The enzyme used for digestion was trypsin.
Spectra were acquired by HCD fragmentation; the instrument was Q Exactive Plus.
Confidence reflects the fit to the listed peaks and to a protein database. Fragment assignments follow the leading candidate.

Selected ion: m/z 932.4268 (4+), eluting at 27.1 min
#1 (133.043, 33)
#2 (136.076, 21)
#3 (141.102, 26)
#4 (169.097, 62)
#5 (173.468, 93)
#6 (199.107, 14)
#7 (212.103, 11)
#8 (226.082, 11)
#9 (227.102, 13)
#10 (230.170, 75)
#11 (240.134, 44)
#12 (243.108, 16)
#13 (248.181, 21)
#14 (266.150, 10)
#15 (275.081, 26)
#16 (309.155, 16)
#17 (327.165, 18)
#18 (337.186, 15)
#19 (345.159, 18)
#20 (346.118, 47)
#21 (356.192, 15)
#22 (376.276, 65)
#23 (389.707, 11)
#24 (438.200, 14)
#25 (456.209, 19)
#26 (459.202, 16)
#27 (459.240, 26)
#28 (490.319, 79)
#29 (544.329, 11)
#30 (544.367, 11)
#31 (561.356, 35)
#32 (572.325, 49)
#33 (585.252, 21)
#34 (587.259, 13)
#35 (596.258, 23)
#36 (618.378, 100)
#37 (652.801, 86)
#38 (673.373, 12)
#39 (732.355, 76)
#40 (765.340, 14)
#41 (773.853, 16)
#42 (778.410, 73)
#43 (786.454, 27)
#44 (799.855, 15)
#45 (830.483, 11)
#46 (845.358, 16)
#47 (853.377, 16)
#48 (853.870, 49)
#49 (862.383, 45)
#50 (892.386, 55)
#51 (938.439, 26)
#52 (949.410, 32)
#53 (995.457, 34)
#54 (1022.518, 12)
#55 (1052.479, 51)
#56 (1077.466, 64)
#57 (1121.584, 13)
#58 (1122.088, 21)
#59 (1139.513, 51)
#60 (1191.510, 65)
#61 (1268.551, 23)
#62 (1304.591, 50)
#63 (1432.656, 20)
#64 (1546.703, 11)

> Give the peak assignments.
376.276 y1, 490.319 y2, 561.356 y3, 618.378 y4, 778.410 y5, 389.707 y5^2+, 938.439 y6, 995.457 y7, 1052.479 y8, 1139.513 y9, 1268.551 y10, 862.383 y15^2+, 459.240 b2, 572.325 b3, 732.355 b4, 892.386 b5, 949.410 b6, 1077.466 b7, 1191.510 b8, 1304.591 b9, 1432.656 b10, 1546.703 b11, 853.377 y15-18^2+, 853.870 y15-17^2+, 544.329 a3, 141.102 internal PA-28, 169.097 internal PA, 240.134 internal PAA, 243.108 internal QN, 275.081 internal NC[Carbamidomethyl], 327.165 internal PAAS, 345.159 internal C[Carbamidomethyl]AL, 346.118 internal C[Carbamidomethyl]GQ, 356.192 internal QNL, 456.209 internal PAASE, 459.202 internal NC[Carbamidomethyl]AL, 585.252 internal PAASEE, 133.043 imm. C(cam), 230.170 intact tag

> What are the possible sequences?
[TMT6plex]-NDLC[Carbamidomethyl]C[Carbamidomethyl]GQNLQNC[Carbamidomethyl]ALIPAASEESGGC[Carbamidomethyl]C[Carbamidomethyl]GANK[TMT6plex]
Chance of being right: 99%

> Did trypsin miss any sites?
No missed sites.

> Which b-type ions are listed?
b2, b3, b4, b5, b6, b7, b8, b9, b10 and b11.

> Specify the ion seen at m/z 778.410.
It is y5 at m/z 778.410: the last 5 residues (CGANK), charge 1+.